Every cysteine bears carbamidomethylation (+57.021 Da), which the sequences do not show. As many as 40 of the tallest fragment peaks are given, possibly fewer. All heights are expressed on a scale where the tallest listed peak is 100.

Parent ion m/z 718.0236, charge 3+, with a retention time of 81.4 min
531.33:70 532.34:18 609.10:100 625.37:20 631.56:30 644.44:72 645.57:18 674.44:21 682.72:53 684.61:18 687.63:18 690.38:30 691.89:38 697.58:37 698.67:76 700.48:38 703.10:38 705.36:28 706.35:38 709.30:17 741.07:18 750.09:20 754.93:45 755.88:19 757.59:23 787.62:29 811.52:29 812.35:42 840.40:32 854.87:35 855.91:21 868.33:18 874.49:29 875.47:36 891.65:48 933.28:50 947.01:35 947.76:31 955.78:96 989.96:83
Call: LEQAEKGYEEW[Dioxidation]LLNEIR
Est. probability: 70%
Precursor neutral mass: 2151.049 Da
Identified fragments: y4 = 531.33 | y5 = 644.44 | y6 = 757.59 | y14 2+ = 891.65 | y15 2+ = 955.78 | b12 2+ = 754.93 | b13 2+ = 811.52 | b14 2+ = 868.33 | b15 2+ = 933.28 | b16 2+ = 989.96 | b11 2+ or y10 2+ = 698.67 | y4 isotope = 532.34 | y5 isotope = 645.57

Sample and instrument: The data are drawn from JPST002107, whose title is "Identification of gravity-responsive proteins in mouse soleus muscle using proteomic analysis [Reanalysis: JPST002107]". Species sampled: Mus musculus. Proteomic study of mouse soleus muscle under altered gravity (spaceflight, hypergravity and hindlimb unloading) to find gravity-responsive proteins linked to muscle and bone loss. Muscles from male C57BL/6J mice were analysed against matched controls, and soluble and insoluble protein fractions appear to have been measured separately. Sample conditions: strain: C57BL/6J; material: soleus muscle; treatment: hypergravity. Protein cleavage by trypsin. What were the spectra measured on? LTQ Orbitrap Elite. MS2 resolution: low (0.5 m/z tolerance).